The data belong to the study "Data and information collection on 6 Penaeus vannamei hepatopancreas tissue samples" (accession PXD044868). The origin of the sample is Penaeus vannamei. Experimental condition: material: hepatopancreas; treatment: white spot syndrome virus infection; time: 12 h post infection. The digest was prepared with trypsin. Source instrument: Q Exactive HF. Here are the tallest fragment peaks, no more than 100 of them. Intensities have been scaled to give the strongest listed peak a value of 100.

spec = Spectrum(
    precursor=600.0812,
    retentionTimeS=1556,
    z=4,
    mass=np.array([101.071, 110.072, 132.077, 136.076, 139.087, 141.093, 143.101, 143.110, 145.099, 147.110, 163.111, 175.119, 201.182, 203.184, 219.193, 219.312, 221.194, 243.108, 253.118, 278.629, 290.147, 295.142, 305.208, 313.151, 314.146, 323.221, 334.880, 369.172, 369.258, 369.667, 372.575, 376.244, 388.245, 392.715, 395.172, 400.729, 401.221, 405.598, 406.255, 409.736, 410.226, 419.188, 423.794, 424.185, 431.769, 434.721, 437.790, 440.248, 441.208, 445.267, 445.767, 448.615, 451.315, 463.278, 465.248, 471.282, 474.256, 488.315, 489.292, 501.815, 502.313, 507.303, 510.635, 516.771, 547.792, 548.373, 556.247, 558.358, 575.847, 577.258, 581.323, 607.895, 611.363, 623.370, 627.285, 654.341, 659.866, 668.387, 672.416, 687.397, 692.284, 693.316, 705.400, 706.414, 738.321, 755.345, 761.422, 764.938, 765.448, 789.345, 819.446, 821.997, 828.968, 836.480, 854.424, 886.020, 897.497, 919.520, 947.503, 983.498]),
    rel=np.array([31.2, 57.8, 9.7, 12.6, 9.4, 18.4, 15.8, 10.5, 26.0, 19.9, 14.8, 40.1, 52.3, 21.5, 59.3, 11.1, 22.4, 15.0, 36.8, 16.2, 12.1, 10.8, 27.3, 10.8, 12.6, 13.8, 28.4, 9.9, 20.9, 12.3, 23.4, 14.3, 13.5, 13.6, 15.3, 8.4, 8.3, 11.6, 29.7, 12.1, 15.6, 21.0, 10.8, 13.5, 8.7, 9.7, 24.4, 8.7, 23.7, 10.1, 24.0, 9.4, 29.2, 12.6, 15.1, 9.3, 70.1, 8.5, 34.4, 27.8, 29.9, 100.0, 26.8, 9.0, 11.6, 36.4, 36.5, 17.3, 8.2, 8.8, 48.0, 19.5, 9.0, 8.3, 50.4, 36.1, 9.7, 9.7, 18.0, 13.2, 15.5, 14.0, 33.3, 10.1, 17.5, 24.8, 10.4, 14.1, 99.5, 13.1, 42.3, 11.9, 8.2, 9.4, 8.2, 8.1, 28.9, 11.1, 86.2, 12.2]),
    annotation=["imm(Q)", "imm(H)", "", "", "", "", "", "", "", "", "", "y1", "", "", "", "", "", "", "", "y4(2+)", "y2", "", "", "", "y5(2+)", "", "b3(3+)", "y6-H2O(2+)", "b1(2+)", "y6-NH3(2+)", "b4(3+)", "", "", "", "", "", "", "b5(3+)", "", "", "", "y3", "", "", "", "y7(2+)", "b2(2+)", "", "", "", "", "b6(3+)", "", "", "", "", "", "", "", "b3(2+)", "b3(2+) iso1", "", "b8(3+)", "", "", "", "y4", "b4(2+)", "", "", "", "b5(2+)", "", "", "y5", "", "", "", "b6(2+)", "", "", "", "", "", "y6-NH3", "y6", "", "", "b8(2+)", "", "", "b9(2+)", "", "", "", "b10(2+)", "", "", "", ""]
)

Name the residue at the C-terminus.
Arginine, R.

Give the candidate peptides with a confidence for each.
[+304.2054]-K[+304.2054]HQLVEADIQAHEDR
Confidence in the match: 99%

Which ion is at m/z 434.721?
Peak m/z 434.721 -> y7(2+): the last 7 residues (IQAHEDR), charge 2+.